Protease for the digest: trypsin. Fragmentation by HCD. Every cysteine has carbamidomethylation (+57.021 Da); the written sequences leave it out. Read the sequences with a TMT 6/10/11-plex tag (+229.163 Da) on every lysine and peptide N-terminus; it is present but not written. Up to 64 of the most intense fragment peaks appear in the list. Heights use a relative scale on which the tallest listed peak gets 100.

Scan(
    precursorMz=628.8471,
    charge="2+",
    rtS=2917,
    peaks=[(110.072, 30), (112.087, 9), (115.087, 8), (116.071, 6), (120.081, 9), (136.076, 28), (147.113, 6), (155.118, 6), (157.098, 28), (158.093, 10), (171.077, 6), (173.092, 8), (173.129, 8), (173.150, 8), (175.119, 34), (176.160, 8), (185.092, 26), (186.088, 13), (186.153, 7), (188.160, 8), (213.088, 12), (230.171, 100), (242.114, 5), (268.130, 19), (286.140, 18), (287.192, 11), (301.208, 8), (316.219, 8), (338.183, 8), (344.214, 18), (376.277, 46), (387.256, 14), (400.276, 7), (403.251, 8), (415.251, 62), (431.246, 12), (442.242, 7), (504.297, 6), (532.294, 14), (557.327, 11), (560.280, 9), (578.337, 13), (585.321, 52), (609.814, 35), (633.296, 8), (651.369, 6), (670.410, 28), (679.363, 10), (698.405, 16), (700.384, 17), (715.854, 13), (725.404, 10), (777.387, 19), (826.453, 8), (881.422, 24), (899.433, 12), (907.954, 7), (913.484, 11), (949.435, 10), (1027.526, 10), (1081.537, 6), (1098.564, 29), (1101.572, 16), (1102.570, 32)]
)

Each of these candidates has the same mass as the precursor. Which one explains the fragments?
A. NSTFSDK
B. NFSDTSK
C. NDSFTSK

The answer is A. The b and y ion matches total 10 for A, 4 for B and 4 for C.

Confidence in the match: 98%
Fragment assignments:
120.081,imm F
230.171,cleaved tag
316.219,a(1)
344.214,b(1)
376.277,y(1)
403.251,a(2)
431.246,b(2)
504.297,a(3)
532.294,b(3)
578.337,y(3)
651.369,a(4)
679.363,b(4)
725.404,y(4)
826.453,y(5)
881.422,b(6)
913.484,y(6)